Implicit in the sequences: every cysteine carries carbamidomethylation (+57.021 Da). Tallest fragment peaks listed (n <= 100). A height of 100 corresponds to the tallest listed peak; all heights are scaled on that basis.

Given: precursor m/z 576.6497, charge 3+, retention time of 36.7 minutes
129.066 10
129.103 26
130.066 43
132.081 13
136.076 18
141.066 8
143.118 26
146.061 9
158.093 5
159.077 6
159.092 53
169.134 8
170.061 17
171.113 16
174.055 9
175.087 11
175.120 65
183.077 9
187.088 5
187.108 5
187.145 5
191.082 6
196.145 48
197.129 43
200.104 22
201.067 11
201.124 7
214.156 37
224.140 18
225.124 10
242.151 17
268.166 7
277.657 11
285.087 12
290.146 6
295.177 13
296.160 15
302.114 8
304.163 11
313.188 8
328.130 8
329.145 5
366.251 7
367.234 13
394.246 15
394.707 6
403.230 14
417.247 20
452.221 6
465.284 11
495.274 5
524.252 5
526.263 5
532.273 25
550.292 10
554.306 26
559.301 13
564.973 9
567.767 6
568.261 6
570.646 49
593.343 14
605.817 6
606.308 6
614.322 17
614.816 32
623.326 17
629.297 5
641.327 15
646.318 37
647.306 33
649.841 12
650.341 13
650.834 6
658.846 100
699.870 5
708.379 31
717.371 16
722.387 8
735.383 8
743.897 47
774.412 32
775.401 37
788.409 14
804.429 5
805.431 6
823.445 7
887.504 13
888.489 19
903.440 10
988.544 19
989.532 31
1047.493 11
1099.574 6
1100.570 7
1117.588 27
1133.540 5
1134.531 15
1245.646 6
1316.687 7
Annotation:
* 175.120 = y1
* 290.146 = y2
* 403.230 = y3
* 532.273 = y4
* 646.318 = y5
* 774.412 = y6
* 887.504 = y7
* 988.544 = y8
* 1117.588 = y9
* 559.301 = y9++
* 1245.646 = y10
* 623.326 = y10++
* 1316.687 = y11
* 658.846 = y11++
* 708.379 = y12++
* 743.897 = y13++
* 242.151 = b2
* 313.188 = b3
* 158.093 = y1-NH3
* 629.297 = y5-NH3
* 1099.574 = y9-H2O
* 1100.570 = y9-NH3
* 550.292 = y9-H2O++
* 614.322 = y10-H2O++
* 614.816 = y10-NH3++
* 649.841 = y11-H2O++
* 699.870 = y12-NH3++
* 735.383 = y13-NH3++
* 224.140 = b2-H2O
* 225.124 = b2-NH3
* 295.177 = b3-H2O
* 296.160 = b3-NH3
* 394.246 = b4-H2O
* 465.284 = b5-H2O
* 593.343 = b6-H2O
* 722.387 = b7-H2O
* 214.156 = a2
* 570.646 = precursor-H2O+++
* 143.118 = int(AV-CO)
* 171.113 = int(AV)
* 200.104 = int(AQ)
* 329.145 = int(AQQ(deam))
* 650.341 = y11-H2O++ M+1
Sequence: QLAVAQQ(deam)TLKNELDR (prob. 50%); or QLAVAQQTLKN(deam)ELDR (prob. 35%)
Same sequence; the site is what is uncertain.
Species: Homo sapiens; Measured neutral mass: 1726.927 Da

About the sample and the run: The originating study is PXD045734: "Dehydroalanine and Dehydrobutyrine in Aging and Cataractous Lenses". The sample was taken from Homo sapiens. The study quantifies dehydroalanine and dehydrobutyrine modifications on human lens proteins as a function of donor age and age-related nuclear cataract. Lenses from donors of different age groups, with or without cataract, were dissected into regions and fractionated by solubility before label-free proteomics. The sample: material: lens fiber cells; extract: urea-insoluble fraction; lens region: outer nucleus. Proteins were cut into peptides with trypsin. How were the spectra acquired? On Q Exactive, using HCD.